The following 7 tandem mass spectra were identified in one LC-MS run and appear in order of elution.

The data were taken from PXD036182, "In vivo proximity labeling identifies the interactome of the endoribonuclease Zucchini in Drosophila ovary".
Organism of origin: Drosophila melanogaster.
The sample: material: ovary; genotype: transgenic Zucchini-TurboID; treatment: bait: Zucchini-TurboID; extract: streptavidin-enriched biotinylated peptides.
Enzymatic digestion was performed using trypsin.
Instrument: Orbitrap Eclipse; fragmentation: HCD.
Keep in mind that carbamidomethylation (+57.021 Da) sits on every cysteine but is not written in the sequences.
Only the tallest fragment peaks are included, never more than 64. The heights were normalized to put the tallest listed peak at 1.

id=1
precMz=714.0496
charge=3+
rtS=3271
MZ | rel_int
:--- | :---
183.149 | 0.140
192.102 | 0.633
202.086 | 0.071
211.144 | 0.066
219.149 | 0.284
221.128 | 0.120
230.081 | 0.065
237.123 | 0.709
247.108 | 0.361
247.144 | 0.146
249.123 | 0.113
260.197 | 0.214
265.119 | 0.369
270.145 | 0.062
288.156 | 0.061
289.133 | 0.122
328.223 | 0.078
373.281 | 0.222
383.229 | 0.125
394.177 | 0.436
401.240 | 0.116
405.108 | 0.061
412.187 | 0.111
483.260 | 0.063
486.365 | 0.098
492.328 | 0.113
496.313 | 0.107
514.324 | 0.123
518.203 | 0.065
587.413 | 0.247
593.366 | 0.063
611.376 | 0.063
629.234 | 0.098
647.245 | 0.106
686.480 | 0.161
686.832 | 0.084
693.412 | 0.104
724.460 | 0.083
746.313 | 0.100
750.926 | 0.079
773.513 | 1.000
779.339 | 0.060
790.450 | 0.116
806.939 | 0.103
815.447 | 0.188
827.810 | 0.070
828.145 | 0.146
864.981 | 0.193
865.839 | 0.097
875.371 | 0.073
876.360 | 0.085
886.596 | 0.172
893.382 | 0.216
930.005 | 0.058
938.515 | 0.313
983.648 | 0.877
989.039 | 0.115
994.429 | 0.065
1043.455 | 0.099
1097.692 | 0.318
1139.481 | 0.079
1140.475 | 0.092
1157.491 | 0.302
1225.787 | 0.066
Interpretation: YTFVEDCKNPLSVTILIK
Estimated confidence: near certain
Other possibilities: none
PTMs: only the fixed ones
Formula: C98H158N22O29S
Theoretical neutral mass: 2139.1286 Da
Mass error: -0.8 ppm
Explained intensity: 77%
Observed mass: 2139.127 Da
Peak labels: 183.149 = int. PL-CO; 211.144 = int. PL; 219.149 = int. FV-CO; 221.128 = int. TF-CO; 237.123 = a2; 247.108 = b2-H2O; 247.144 = int. FV; 249.123 = int. TF; 260.197 = y2; 265.119 = b2; 270.145 = int. SVT-H2O; 288.156 = int. SVT; 289.133 = int. CK; 328.223 = int. TIL; 373.281 = y3; 394.177 = b3-H2O; 401.240 = int. LSVT; 405.108 = int. EDC; 412.187 = b3; 486.365 = y4; 492.328 = y9++; 518.203 = int. DCKN; 587.413 = y5; 611.376 = int. PLSVTI; 686.480 = y6; 693.412 = y12++; 750.926 = y13++; 773.513 = y7; 806.939 = y14-NH3++; 815.447 = y14++; 864.981 = y15++; 886.596 = y8; 930.005 = y16-NH3++; 938.515 = y16++; 983.648 = y9; 989.039 = y17++; 1043.455 = b8; 1097.692 = y10; 1139.481 = b9-H2O; 1140.475 = b9-NH3; 1157.491 = b9; 1225.787 = y11

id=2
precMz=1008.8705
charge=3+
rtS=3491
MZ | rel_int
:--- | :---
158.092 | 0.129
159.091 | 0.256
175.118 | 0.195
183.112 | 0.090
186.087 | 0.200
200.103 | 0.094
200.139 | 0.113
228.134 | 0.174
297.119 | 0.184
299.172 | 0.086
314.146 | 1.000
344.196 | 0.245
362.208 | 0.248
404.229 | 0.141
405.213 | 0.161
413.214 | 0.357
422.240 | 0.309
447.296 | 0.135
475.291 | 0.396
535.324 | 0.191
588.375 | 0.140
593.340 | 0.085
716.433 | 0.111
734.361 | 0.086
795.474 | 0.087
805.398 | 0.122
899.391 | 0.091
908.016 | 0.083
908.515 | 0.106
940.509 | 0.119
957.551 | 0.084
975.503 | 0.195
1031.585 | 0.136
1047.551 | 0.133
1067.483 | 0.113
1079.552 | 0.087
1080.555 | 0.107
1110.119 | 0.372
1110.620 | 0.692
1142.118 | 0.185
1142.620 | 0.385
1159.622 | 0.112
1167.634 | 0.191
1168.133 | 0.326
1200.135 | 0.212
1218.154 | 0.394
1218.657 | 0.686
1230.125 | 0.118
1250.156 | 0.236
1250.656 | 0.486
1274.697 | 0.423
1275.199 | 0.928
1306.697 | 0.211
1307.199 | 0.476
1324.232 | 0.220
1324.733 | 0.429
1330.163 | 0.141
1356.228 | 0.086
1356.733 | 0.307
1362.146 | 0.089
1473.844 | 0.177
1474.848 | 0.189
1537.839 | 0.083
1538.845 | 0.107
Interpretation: NAQVLTDGTFVQGRPPLLLYGTM(ox)VYVR
Estimated confidence: very likely
Other possibilities: none
PTMs: oxidation on M23
Formula: C137H218N36O39S
Theoretical neutral mass: 3023.5903 Da
Mass error: -0.2 ppm
Explained intensity: 59%
Observed mass: 3023.590 Da
Peak labels: 158.092 = a2; 175.118 = y1; 186.087 = b2; 297.119 = b3-NH3; 314.146 = b3; 413.214 = b4; 1110.119 = y20-CH4SO++; 1110.620 = y20-CH4SO++ iso1; 1142.118 = y20++; 1142.620 = y20++ iso1; 1218.154 = y22-CH4SO++; 1218.657 = y22-CH4SO++ iso1; 1250.156 = y22++; 1250.656 = y22++ iso1; 1274.697 = y23-CH4SO++; 1275.199 = y23-CH4SO++ iso1; 1306.697 = y23++; 1307.199 = y23++ iso1; 1324.232 = y24-CH4SO++; 1324.733 = y24-CH4SO++ iso1; 1356.228 = y24++; 1473.844 = y13-CH4SO; 1474.848 = y13-CH4SO iso1; 1537.839 = y13; 1538.845 = y13 iso1

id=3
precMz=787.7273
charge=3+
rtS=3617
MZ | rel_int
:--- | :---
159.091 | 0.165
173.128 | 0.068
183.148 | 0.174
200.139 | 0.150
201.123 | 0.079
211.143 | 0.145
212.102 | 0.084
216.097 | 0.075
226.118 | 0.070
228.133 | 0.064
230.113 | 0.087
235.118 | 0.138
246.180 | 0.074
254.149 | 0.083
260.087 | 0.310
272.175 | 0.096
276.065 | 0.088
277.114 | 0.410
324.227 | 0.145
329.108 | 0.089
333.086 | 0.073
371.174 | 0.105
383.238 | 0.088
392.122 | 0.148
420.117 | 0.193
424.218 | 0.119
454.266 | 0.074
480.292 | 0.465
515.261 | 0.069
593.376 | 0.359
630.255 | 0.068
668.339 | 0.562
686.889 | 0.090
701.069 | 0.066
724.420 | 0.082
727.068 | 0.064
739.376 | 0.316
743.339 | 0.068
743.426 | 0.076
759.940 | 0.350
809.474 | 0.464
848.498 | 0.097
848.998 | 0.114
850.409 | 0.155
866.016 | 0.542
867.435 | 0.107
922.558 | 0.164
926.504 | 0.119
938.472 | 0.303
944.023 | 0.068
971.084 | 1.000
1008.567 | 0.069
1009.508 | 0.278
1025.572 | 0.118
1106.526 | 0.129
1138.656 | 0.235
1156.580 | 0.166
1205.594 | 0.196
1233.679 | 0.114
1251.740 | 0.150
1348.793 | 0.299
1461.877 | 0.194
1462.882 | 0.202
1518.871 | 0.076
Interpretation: AGTVWVNTYNVFAAQAPFGGYK
Estimated confidence: very likely
Other possibilities: none
PTMs: none
Formula: C112H157N27O30
Theoretical neutral mass: 2360.1590 Da
Mass error: +0.5 ppm
Explained intensity: 24%
Observed mass: 2360.160 Da
Peak labels: 159.091 = imm. W; 212.102 = b3-H2O; 230.113 = b3; 424.218 = y4; 515.261 = b5; 668.339 = y6; 739.376 = y7; 850.409 = y8-NH3; 867.435 = y8; 938.472 = y9; 1009.508 = y10; 1106.526 = b10; 1156.580 = y11; 1205.594 = b11
Likely co-fragmented peptide: SGDCPILVATAVAARGLDIPHVK, 3+, precursor 787.43. Ions: 246.180 = y2; 260.087 = b3; 383.238 = y3; 420.117 = b4; 480.292 = y4; 593.376 = y5; 630.255 = b6; 743.339 = b7; 1518.871 = y15

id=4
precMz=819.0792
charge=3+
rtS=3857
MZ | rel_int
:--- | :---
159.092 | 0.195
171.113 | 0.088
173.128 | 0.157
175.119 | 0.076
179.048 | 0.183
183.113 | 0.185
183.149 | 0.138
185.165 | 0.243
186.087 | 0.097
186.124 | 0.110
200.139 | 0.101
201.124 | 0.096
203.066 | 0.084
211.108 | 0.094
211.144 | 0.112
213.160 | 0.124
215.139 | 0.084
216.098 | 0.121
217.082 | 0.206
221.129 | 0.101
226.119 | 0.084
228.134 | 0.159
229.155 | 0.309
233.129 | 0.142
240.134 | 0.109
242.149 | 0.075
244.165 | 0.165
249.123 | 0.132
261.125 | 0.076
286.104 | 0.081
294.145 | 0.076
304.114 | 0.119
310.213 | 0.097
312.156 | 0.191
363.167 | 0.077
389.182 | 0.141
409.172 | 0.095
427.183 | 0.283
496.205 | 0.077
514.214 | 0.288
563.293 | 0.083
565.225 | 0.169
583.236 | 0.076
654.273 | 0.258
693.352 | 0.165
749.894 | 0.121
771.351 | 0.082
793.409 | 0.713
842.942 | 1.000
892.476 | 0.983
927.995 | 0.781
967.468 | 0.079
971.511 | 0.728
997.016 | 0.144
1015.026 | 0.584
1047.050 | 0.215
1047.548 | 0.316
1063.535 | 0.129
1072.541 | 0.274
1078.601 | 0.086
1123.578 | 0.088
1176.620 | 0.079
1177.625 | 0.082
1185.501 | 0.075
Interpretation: (pyro)-QVTDSSAVVSIYRVFQEQYPR
Estimated confidence: near certain
Other possibilities: none
PTMs: cyclisation to pyroglutamate on the N-terminus
Formula: C110H167N29O35
Theoretical neutral mass: 2454.2179 Da
Mass error: -0.9 ppm
Explained intensity: 68%
Observed mass: 2454.216 Da
Peak labels: 171.113 = int. AV; 173.128 = int. VT-CO; 175.119 = y1; 183.113 = a2; 201.124 = int. VT; 203.066 = int. DS; 211.108 = b2; 217.082 = int. TD; 233.129 = int. YP-CO; 261.125 = int. YP; 286.104 = int. TDS-H2O; 294.145 = b3-H2O; 304.114 = int. TDS; 312.156 = b3; 389.182 = int. QYP; 409.172 = b4-H2O; 427.183 = b4; 496.205 = b5-H2O; 514.214 = b5; 563.293 = y4; 583.236 = b6-H2O; 654.273 = b7-H2O; 693.352 = y10++; 749.894 = y11++; 771.351 = b8; 793.409 = y12++; 842.942 = y13++; 892.476 = y14++; 927.995 = y15++; 967.468 = y7; 971.511 = y16++; 1015.026 = y17++; 1063.535 = y18-H2O++; 1072.541 = y18++

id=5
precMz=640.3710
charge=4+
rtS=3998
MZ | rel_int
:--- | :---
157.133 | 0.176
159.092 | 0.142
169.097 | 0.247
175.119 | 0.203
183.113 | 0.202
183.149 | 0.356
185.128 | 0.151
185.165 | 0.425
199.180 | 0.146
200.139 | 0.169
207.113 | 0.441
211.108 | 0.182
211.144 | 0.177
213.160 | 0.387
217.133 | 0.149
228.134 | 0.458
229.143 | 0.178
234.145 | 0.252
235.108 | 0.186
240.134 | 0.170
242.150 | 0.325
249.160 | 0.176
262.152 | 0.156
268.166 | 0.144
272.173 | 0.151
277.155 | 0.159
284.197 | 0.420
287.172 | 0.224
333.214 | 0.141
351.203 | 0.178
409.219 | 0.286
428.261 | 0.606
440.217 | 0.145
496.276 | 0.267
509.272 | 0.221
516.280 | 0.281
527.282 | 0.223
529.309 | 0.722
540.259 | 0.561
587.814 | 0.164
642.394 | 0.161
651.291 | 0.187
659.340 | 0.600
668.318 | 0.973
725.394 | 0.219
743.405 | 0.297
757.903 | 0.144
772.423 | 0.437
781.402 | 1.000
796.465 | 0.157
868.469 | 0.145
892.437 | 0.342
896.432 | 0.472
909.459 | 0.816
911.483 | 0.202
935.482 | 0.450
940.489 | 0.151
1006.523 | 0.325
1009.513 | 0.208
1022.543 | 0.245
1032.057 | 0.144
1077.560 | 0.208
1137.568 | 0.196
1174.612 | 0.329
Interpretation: LVAIVDVIDQNRVLVDGPLTGVPR
Estimated confidence: very likely
Other possibilities: none
PTMs: none
Formula: C114H196N32O34
Theoretical neutral mass: 2557.4592 Da
Mass error: -1.7 ppm
Explained intensity: 20%
Observed mass: 2557.455 Da
Peak labels: 175.119 = y1; 185.165 = a2; 213.160 = b2; 272.173 = y2; 284.197 = b3; 428.261 = y4; 529.309 = y5; 642.394 = y6; 796.465 = y8; 868.469 = y16++; 911.483 = y9; 1032.057 = y19++
Likely co-fragmented peptide: LNPIGTFPAAYLYYVSK, 3+, precursor 639.68. Ions: 228.134 = b2; 234.145 = y2; 333.214 = y3; 496.276 = y4; 659.340 = y5; 743.405 = b7; 772.423 = y6; 935.482 = y7; 1006.523 = y8; 1077.560 = y9; 1174.612 = y10

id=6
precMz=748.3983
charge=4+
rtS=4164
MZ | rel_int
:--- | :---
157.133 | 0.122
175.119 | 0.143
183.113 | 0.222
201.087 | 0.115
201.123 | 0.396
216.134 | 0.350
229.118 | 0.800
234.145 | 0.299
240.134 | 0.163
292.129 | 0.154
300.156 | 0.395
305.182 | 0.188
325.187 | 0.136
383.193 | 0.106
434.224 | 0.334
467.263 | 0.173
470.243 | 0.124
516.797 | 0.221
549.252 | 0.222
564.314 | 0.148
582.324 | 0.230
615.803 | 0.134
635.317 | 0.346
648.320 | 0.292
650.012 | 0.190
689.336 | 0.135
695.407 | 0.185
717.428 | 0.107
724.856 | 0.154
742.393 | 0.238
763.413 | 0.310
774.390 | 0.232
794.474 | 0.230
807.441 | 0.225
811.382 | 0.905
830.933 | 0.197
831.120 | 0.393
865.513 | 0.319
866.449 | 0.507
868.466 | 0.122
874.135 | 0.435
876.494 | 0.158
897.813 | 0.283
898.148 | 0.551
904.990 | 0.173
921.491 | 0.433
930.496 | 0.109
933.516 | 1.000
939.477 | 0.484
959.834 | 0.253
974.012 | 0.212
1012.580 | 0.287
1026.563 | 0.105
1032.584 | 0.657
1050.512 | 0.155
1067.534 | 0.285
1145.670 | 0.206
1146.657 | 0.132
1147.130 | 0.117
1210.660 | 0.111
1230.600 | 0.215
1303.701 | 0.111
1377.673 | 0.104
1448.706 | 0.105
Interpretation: LDAAEAQQLLRICAEYIVGLKMETVR
Estimated confidence: near certain
Other possibilities: none
PTMs: only the fixed ones
Formula: C130H220N36O40S2
Theoretical neutral mass: 2989.5729 Da
Mass error: -2.9 ppm
Explained intensity: 45%
Observed mass: 2989.564 Da
Peak labels: 175.119 = y1; 201.087 = int. AE; 201.123 = a2; 229.118 = b2; 300.156 = b3; 467.263 = y8++; 516.797 = y9++; 635.317 = y5; 763.413 = y6; 807.441 = y20+++; 831.120 = y21+++; 874.135 = y22+++; 876.494 = y7; 897.813 = y23+++; 898.148 = y23+++ iso1; 921.491 = y24+++; 933.516 = y8; 959.834 = y25+++; 1032.584 = y9; 1145.670 = y10; 1210.660 = y20++

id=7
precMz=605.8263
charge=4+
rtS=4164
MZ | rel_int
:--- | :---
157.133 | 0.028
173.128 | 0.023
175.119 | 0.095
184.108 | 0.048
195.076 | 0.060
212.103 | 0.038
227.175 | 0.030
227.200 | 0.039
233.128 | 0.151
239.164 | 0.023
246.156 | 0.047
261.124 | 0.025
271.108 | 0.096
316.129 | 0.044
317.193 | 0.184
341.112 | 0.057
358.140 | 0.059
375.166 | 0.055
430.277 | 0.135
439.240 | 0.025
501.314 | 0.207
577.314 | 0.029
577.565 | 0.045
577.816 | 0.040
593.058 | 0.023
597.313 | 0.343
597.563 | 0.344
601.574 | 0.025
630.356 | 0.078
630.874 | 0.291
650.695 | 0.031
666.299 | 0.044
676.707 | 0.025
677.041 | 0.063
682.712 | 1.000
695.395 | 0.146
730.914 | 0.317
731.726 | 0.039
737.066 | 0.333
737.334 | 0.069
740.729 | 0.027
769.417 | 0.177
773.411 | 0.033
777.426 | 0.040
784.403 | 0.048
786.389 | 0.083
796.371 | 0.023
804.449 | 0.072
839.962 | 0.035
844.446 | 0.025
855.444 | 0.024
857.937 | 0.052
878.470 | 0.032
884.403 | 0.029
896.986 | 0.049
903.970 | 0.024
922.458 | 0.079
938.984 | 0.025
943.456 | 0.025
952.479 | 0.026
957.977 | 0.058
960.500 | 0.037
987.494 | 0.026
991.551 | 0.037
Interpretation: NPYPRNAFAELRITFEALAAR
Estimated confidence: near certain
Other possibilities: none
PTMs: none
Formula: C110H170N32O30
Theoretical neutral mass: 2419.2761 Da
Mass error: +0.0 ppm
Explained intensity: 68%
Observed mass: 2419.276 Da
Peak labels: 175.119 = y1; 184.108 = a2; 195.076 = b2-NH3; 212.103 = b2; 233.128 = int. PY-CO; 246.156 = y2; 261.124 = int. PY; 317.193 = y3; 358.140 = b3-NH3; 375.166 = b3; 430.277 = y4; 439.240 = int. PRNA; 501.314 = y5; 577.314 = y20++++; 577.565 = y20++++ iso1; 577.816 = y20++++ iso2; 601.574 = parent-NH3++++; 630.356 = y6; 630.874 = y11++; 682.712 = y18+++; 695.395 = y12++; 730.914 = y13++; 737.066 = y19+++; 769.417 = y20+++; 777.426 = y7; 796.371 = b7-NH3; 804.449 = y14++; 839.962 = y15++; 878.470 = y8; 896.986 = y16++; 960.500 = b16++; 987.494 = b17-NH3++; 991.551 = y9